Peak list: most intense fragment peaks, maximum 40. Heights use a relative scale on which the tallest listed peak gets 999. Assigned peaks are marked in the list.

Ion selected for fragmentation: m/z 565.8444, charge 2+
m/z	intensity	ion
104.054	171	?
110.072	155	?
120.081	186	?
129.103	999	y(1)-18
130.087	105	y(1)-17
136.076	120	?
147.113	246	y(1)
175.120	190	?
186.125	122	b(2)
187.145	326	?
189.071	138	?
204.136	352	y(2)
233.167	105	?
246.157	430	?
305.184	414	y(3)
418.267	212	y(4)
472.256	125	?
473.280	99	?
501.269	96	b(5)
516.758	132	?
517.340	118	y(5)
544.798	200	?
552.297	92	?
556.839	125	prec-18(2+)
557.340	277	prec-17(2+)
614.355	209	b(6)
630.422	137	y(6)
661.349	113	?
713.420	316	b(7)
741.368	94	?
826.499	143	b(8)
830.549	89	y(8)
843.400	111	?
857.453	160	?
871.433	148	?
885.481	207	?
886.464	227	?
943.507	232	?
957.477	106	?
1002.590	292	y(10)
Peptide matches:
1. KGDTVLVLTGK: 90%
2. KGDTVLVITGK: 10%
Mods: none
Formula: C50H91N13O16
Precursor mass error: +3.2 ppm
Cleavages seen: 9 of 10

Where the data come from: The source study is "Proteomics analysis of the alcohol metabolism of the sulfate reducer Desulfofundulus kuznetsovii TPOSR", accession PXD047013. Sample species: Desulfofundulus sp. TPOSR. Sample conditions: strain: TPOSR (DSM 110707); genome: GCF_011393055.1; material: cells; treatment: lactate (20 mM) as electron donor; time: mid-exponential phase. enzyme=trypsin. Measured on Orbitrap Exploris 480 (HCD).